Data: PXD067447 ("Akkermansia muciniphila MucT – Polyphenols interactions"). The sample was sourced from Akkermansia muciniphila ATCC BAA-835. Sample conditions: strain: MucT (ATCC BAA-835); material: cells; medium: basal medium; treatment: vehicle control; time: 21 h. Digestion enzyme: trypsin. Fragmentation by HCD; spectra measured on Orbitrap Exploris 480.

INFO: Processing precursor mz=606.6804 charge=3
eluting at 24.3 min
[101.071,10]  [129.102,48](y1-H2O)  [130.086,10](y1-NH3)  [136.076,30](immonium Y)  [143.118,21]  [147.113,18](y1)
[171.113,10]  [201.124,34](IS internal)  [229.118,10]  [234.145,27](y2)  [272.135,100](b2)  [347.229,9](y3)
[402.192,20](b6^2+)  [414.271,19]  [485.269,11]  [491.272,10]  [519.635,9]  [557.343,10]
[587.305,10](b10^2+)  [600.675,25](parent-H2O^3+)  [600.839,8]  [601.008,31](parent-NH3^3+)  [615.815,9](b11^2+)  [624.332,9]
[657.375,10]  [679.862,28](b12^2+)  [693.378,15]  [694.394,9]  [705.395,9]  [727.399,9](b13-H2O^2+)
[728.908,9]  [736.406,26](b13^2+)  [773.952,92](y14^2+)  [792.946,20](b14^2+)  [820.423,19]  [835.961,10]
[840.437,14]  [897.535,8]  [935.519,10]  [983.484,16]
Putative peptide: RDPRYDSALVGKLISK (prob. 99%)
Chemical formula: C80H136N24O24; Monoisotopic mass: 1817.0159 Da; Cleavages seen: 8 of 15; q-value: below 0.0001; From protein: Small ribosomal subunit protein uS7 (rpsG, B2UMU3); Organism: Akkermansia muciniphila; Precursor neutral mass: 1817.019 Da; Order taken from the database: R1-D2, P3-D6, S7-V10